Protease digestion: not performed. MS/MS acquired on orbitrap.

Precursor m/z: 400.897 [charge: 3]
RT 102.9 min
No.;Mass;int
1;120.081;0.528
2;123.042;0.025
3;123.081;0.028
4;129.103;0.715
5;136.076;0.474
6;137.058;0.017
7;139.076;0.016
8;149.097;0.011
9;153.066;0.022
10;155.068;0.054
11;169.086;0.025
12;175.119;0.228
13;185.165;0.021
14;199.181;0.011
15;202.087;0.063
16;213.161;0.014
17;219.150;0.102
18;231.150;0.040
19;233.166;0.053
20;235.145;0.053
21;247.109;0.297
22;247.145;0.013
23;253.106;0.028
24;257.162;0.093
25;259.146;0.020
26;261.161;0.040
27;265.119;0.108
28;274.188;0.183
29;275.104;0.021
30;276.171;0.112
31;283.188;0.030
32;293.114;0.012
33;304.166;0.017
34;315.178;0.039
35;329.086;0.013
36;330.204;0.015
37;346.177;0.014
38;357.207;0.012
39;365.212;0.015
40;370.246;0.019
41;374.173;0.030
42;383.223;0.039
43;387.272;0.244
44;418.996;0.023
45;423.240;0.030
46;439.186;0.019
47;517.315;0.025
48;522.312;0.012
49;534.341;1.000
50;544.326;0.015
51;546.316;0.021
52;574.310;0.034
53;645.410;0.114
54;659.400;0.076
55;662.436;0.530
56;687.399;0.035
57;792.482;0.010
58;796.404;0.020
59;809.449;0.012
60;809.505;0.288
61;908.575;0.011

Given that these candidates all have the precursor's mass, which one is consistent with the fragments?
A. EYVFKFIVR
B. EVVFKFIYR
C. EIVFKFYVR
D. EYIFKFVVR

Final answer: A, EYVFKFIVR.

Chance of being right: 0.99
Ions assigned: 120.081 = imm. F; 136.076 = imm. Y; 175.119 = y1; 185.165 = IV-CO internal; 213.161 = IV internal; 219.150 = VF-CO internal; 233.166 = FI-CO internal; 247.145 = VF internal; 257.162 = y2-NH3; 261.161 = FI internal; 265.119 = a2; 274.188 = y2; 275.104 = b2-H2O; 276.171 = FK internal; 293.114 = b2; 370.246 = y3-NH3; 374.173 = b3-H2O; 387.272 = y3; 423.240 = FKF internal; 517.315 = y4-NH3; 522.312 = VFKF internal; 534.341 = y4; 645.410 = y5-NH3; 662.436 = y5; 792.482 = y6-NH3; 796.404 = b6-H2O; 809.505 = y6; 908.575 = y7